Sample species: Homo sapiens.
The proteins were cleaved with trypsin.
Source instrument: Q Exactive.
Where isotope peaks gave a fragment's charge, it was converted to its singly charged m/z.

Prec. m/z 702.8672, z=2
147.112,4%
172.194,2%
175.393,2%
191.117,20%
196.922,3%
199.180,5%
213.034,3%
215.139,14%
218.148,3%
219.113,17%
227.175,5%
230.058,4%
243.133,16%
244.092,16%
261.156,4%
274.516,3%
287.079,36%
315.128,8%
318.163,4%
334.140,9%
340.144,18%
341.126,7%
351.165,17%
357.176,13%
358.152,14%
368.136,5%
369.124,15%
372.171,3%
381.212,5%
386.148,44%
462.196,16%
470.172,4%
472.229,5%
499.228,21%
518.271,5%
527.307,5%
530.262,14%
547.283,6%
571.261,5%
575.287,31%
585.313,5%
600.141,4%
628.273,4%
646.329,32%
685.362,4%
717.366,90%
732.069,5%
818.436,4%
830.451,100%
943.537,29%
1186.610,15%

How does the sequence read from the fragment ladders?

Taking the precursor at m/z 702.8672 with its charge of 2+, we get a neutral mass of 1403.720 Da.

Reading the y ions from the C-terminus, with water plus a proton (19.018) as the start:
y1 147.112: +128.094 = K
y2 218.148: +71.036 = A
y3 381.212: +163.064 = Y
y4 518.271: +137.059 = H
y? 646.329: +128.058 = a mass that would fit Q, or A + G
y? 717.366: +71.037 = A
y? 943.537: +226.171 = tentatively L/I + L/I
y? 1186.610: +243.073 = a mass that would fit D + Q, or E + N
The last y ion falls 218.12 short of MH+, which corresponds to a mass that would fit A + F

b series, read from the N-terminus, beginning at a proton (1.007):
b2 219.113: +218.106 = a mass that would fit A + F
b3 334.140: +115.027 = D
b4 462.196: +128.056 = Q
b5 575.287: +113.091 = L/I

Across the two ladders, b 575.287 to the complement of y 717.366: 113.08 = L/I

Sequence with mass gaps: <218.106>DQLLA<128.058>HYAK. Mass does not tell L from I, so L stands for either.

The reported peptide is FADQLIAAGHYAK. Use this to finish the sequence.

- FA: calculated 218.106, observed 218.106
- AG: calculated 128.059, observed 128.058
Whole peptide: calculated 1403.720 Da, measured 1403.720.

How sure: confident, 99%
Ions assigned:
ion	m/z
y1	147.112
a2	191.117
internal LI-28	199.180
y2	218.148
b2	219.113
internal LI	227.175
internal DQ	244.092
internal ADQ	315.128
b3	334.140
internal DQL	357.176
internal GHY	358.152
y3	381.212
b4	462.196
y4	518.271
a5	547.283
b5	575.287
y6	646.329
y7	717.366
y9	943.537
y11	1186.610